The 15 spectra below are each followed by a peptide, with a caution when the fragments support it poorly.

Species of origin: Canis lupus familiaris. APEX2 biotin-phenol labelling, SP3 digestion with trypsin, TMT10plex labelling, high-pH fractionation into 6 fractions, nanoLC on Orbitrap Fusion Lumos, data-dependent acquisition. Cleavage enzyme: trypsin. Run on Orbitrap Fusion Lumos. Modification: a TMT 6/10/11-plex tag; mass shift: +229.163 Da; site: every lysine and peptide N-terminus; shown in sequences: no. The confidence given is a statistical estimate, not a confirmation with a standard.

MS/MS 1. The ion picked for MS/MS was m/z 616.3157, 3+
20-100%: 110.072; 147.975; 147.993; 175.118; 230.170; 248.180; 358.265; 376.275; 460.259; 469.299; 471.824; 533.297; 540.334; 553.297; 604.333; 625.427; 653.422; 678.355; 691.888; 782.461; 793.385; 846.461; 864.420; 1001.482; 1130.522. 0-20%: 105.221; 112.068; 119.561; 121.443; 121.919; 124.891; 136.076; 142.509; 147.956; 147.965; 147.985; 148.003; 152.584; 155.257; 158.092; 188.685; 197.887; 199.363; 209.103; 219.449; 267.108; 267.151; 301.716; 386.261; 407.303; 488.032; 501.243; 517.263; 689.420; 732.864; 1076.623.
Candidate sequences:
* GVM[Oxidation]AIEHADFAGVER 99%
Interpreted peaks:
  110.072 Imm-H
  152.584 y2²⁺
  158.092 y1-NH3
  175.118 y1
  209.103 internal HA
  230.170 tag ion
  267.108 internal EH
  358.265 a2
  386.261 b2
  469.299 b3-CH4SO
  501.243 y9²⁺
  533.297 b3
  540.334 b4-CH4SO
  604.333 b4
  653.422 b5-CH4SO
  678.355 y6
  782.461 b6-CH4SO
  793.385 y7
  846.461 b6
  864.420 y8
  1001.482 y9
  1130.522 y10

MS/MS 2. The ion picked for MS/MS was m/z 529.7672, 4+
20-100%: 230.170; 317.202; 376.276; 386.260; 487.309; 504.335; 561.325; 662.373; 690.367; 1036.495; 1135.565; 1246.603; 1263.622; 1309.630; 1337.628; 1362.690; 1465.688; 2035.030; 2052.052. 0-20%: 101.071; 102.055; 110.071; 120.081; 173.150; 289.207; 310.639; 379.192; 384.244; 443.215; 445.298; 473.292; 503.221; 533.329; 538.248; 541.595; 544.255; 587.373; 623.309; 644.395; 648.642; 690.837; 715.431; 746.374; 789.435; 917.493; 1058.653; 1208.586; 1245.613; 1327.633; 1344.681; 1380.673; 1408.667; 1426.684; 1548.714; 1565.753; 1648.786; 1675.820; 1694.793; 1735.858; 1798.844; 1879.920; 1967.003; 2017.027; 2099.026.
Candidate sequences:
* SPFEVQVGPEAGM[Oxidation]QK + a calcium ion in place of two protons (+37.947 Da) (site open) 90%
Interpreted peaks:
  101.071 Imm-Q
  102.055 Imm-E
  120.081 Imm-F
  230.170 tag ion
  289.207 a1
  317.202 b1
  376.276 y1
  386.260 a2
  487.309 y2-NH3
  504.335 y2
  533.329 a3
  561.325 b3
  587.373 y3-CH4SO
  644.395 y4-CH4SO
  662.373 a4
  690.367 b4
  715.431 y5-CH4SO
  789.435 b5
  917.493 b6
  1036.495 y8-CH4SO
  1135.565 y9-CH4SO
  1263.622 y10-CH4SO
  1309.630 a10
  1327.633 y10
  1337.628 b10
  1362.690 y11-CH4SO
  1380.673 a11
  1408.667 b11
  1426.684 y11
  1465.688 b12
  1548.714 b13-CH4SO
  1735.858 y14-CH4SO

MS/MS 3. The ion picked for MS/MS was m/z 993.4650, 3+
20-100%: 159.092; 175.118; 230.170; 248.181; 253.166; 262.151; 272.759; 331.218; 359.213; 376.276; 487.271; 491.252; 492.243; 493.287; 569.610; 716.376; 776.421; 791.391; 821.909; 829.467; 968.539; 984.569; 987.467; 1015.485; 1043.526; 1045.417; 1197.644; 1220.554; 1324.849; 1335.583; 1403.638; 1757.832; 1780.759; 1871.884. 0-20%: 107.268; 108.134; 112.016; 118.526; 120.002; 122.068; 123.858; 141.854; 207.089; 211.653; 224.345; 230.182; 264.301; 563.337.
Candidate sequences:
* EAGTQLRPDSWGDDNWEGLETESR picked at isotope +1 99%
Interpreted peaks:
  159.092 Imm-W
  175.118 y1
  230.170 tag ion
  262.151 y2
  331.218 a1
  359.213 b1
  487.271 b3
  492.243 y4
  493.287 b7²⁺
  716.376 b5
  791.391 y7
  821.909 b13²⁺
  829.467 b6
  968.539 b7-NH3
  987.467 precursor-NH3³⁺
  1197.644 b9
  1220.554 y10
  1335.583 y11
  1757.832 b14
  1780.759 y15
  1871.884 b15

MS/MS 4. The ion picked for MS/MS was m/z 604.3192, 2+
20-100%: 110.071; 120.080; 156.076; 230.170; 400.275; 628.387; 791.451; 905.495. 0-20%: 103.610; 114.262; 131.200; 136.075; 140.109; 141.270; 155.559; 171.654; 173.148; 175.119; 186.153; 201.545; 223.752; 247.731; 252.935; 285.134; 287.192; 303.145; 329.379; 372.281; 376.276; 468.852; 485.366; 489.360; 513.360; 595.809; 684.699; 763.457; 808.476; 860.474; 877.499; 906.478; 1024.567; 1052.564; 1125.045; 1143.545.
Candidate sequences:
* GLIDYNFH 99%
Interpreted peaks:
  110.071 Imm-H
  120.080 Imm-F
  136.075 Imm-Y
  156.076 y1
  230.170 tag ion
  285.134 y2-H2O
  287.192 b1
  303.145 y2
  372.281 a2
  400.275 b2
  485.366 a3
  513.360 b3
  595.809 precursor-NH3²⁺
  628.387 b4
  763.457 a5
  791.451 b5
  877.499 a6
  905.495 b6
  1024.567 a7
  1052.564 b7

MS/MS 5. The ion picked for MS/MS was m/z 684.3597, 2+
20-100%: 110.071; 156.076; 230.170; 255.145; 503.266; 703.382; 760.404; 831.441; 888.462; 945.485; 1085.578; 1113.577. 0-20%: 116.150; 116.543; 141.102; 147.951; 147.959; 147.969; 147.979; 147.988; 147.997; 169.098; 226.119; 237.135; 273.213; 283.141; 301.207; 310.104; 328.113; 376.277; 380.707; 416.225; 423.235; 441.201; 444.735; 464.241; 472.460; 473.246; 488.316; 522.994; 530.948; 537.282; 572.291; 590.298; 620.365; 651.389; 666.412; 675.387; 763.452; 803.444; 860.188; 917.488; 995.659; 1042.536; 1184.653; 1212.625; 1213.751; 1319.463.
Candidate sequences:
* ASDSLGAGGPAVH 99%
Interpreted peaks:
  110.071 Imm-H
  141.102 internal PA-CO
  156.076 y1
  169.098 internal PA
  226.119 internal GPA
  230.170 tag ion
  237.135 y2-H2O
  255.145 y2
  273.213 a1
  283.141 internal AGGP
  301.207 b1
  423.235 y4
  503.266 b3
  537.282 y6
  572.291 b4-H2O
  590.298 b4
  675.387 a5
  703.382 b5
  760.404 b6
  803.444 a7
  831.441 b7
  888.462 b8
  917.488 a9
  945.485 b9
  1042.536 b10
  1085.578 a11
  1113.577 b11

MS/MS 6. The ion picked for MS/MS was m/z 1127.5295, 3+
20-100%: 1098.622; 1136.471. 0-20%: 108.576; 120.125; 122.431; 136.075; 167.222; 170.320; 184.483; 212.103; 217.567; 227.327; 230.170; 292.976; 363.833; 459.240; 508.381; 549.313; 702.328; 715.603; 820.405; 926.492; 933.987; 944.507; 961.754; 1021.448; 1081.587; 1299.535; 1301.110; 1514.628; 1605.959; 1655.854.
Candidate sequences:
* NDQDTW[Dioxidation]DYTNPNLSGQGDPGSNPNKR 40%
Interpreted peaks:
  136.075 Imm-Y
  212.103 internal NP
  230.170 tag ion
  459.240 b2
  702.328 b4
  933.987 y16²⁺
  1021.448 b6
  1098.622 y8
  1136.471 b7
  1299.535 b8
  1514.628 b10

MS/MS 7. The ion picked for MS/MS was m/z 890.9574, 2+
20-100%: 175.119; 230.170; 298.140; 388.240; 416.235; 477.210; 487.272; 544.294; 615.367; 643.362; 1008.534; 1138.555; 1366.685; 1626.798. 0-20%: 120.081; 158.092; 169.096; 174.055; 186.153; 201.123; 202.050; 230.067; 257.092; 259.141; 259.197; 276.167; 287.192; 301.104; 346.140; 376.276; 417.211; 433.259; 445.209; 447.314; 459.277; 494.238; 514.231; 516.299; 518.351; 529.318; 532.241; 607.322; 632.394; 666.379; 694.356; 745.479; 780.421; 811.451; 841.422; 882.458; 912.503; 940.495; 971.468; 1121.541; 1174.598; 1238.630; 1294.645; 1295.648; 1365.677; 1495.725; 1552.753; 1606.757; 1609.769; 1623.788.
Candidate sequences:
* GEAGVPAEFSIW[Dioxidation]TR 90%
Interpreted peaks:
  120.081 Imm-F
  158.092 y1-NH3
  169.096 internal PA
  175.119 y1
  201.123 internal SI
  230.170 tag ion
  259.141 y2-NH3
  259.197 a1
  276.167 y2
  287.192 b1
  298.140 internal PAE
  388.240 a2
  416.235 b2
  445.209 internal PAEF
  459.277 a3
  477.210 y3-NH3
  487.272 b3
  494.238 y3
  516.299 a4
  532.241 internal PAEFS
  544.294 b4
  607.322 y4
  615.367 a5
  643.362 b5
  694.356 y5
  811.451 b7
  841.422 y6
  912.503 a8
  940.495 b8
  1138.555 y9
  1174.598 b10
  1294.645 y11
  1365.677 y12

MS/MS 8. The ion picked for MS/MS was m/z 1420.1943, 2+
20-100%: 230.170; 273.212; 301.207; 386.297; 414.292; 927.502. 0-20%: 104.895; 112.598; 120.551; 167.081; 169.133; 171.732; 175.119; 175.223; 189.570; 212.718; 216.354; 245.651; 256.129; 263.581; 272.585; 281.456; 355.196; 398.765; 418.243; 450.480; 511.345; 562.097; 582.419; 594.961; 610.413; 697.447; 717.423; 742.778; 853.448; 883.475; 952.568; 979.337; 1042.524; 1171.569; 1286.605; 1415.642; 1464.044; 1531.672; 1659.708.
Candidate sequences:
* AIPVSPSAVEEDEDEDGH[Oxidation]TVVATAR 75%
Interpreted peaks:
  175.119 y1
  230.170 tag ion
  256.129 internal PSA
  273.212 a1
  301.207 b1
  355.196 internal PSAV
  386.297 a2
  414.292 b2
  418.243 y4
  511.345 b3
  582.419 a4
  610.413 b4
  697.447 b5
  717.423 y7
  853.448 y8-NH3
  927.502 y9
  952.568 b8
  1042.524 y10
  1171.569 y11
  1286.605 y12
  1415.642 y13
  1659.708 y15

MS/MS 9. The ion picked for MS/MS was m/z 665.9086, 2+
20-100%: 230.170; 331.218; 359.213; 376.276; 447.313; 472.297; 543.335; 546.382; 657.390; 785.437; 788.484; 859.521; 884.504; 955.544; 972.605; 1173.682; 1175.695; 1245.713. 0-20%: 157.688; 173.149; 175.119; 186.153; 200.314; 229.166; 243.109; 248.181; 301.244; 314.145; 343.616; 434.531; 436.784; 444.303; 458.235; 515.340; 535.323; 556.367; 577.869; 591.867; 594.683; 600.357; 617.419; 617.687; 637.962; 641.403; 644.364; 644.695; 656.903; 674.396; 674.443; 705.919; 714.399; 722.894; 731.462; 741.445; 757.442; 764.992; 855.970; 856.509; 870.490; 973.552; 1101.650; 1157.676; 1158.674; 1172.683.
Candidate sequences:
* ELANQVAK 90%
Interpreted peaks:
  230.170 tag ion
  243.109 internal NQ
  314.145 internal ANQ
  331.218 a1
  359.213 b1
  376.276 y1
  444.303 a2
  447.313 y2
  472.297 b2
  515.340 a3
  543.335 b3
  546.382 y3
  656.903 precursor-H2O²⁺
  674.443 y4
  757.442 a5
  785.437 b5
  788.484 y5
  856.509 a6
  859.521 y6
  884.504 b6
  955.544 b7
  972.605 y7

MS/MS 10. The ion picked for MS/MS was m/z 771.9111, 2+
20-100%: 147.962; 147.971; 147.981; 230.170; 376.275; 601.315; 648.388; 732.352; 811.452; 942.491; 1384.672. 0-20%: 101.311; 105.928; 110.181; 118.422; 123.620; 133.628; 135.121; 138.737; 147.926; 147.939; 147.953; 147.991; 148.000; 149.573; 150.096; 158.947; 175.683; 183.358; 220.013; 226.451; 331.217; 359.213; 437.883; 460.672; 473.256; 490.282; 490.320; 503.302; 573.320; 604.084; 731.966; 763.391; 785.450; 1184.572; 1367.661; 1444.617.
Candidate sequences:
* ENQMYGTNK 90%
Interpreted peaks:
  230.170 tag ion
  331.217 a1
  359.213 b1
  376.275 y1
  473.256 b2
  490.320 y2
  573.320 a3
  601.315 b3
  648.388 y4
  732.352 b4
  763.391 precursor-NH3²⁺
  811.452 y5
  942.491 y6

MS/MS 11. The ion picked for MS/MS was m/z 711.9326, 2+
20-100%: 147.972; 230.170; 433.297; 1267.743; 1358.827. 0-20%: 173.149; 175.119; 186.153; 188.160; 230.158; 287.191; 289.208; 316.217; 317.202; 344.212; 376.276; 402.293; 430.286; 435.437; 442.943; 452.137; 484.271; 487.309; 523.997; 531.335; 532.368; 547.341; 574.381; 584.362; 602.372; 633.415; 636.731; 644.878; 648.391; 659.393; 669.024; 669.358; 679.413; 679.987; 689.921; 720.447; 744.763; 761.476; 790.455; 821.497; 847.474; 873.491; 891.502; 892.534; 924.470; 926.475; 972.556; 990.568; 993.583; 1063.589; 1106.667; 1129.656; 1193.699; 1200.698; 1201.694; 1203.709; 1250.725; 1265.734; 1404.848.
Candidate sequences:
* SLTATSTVGK 99%
Interpreted peaks:
  230.170 tag ion
  289.208 a1
  317.202 b1
  376.276 y1
  402.293 a2
  430.286 b2
  433.297 y2
  531.335 b3
  532.368 y3
  574.381 a4
  584.362 b4-H2O
  602.372 b4
  633.415 y4
  720.447 y5
  790.455 b6
  821.497 y6
  873.491 b7-H2O
  891.502 b7
  892.534 y7
  972.556 b8-H2O
  990.568 b8
  993.583 y8
  1106.667 y9

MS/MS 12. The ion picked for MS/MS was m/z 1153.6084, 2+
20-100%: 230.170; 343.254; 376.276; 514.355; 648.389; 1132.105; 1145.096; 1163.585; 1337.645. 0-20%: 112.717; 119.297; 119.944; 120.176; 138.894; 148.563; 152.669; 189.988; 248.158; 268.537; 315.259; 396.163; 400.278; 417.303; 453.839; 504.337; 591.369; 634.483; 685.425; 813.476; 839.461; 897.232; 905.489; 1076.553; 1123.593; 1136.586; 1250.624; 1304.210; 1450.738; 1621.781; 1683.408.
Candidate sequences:
* LGRQGN[Deamidated]LSSSGNQEGSQK 55%
* LGRQ[Deamidated]GNLSSSGNQEGSQK 35%
Interpreted peaks, taking the likeliest candidate:
  230.170 tag ion
  315.259 a1
  343.254 b1
  376.276 y1
  400.278 b2
  504.337 y2
  591.369 y3
  648.389 y4
  839.461 b6-NH3
  905.489 y6
  1076.553 y8
  1145.096 precursor-NH3²⁺
  1163.585 y9
  1250.624 y10
  1337.645 y11
  1450.738 y12

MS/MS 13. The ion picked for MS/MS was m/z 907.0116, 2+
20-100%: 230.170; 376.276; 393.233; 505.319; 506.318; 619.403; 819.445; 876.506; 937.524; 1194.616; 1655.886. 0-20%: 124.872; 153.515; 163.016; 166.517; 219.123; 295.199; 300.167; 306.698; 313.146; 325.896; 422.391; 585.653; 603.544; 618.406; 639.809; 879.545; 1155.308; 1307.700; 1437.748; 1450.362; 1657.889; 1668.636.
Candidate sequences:
* YLLQETW[Dioxidation]LEK 90%
Interpreted peaks:
  230.170 tag ion
  376.276 y1
  393.233 b1
  505.319 y2
  506.318 b2
  618.406 y3
  619.403 b3
  819.445 y4-NH3
  876.506 b5
  937.524 y5
  1194.616 y7
  1307.700 y8
  1437.748 b9

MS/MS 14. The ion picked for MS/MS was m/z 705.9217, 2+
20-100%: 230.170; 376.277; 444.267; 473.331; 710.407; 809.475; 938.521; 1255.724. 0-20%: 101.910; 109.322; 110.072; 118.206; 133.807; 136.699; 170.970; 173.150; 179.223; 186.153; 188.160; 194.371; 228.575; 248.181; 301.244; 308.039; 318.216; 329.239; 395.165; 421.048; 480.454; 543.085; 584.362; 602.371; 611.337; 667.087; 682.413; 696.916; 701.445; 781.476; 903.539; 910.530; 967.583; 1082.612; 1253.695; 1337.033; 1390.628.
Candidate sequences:
* VLDH[Oxidation]DLPK 20%
* VDLH[Oxidation]DLPK 10%
The peaks leave doubt about the order of one residue pair.
Interpreted peaks, taking the likeliest candidate:
  110.072 Imm-H
  230.170 tag ion
  301.244 a1
  329.239 b1
  376.277 y1
  473.331 y2
  682.413 a4
  696.916 precursor-H2O²⁺
  701.445 y4
  710.407 b4
  938.521 b6
  1082.612 y7

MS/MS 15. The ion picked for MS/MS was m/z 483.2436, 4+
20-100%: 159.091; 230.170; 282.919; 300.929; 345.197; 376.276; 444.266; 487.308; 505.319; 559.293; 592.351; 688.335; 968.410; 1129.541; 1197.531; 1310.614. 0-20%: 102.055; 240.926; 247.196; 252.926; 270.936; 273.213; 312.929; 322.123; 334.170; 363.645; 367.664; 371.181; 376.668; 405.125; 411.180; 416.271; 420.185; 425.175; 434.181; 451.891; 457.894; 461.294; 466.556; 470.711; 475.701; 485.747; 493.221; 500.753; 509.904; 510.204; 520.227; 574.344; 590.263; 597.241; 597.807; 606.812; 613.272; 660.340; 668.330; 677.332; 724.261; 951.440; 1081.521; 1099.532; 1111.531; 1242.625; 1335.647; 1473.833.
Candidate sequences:
* DVDEIEAWISEK and a calcium ion in place of two protons (+37.947 Da), position not fixed by the fragments 90%
Interpreted peaks:
  102.055 Imm-E
  159.091 Imm-W
  230.170 tag ion
  345.197 b1
  376.276 y1
  416.271 a2
  444.266 b2
  487.308 y2-H2O
  505.319 y2
  559.293 b3
  574.344 y3-H2O
  592.351 y3
  660.340 a4
  677.332 y9-H2O²⁺
  688.335 b4
  968.410 b6
  1111.531 y7-H2O
  1129.541 y7
  1242.625 y8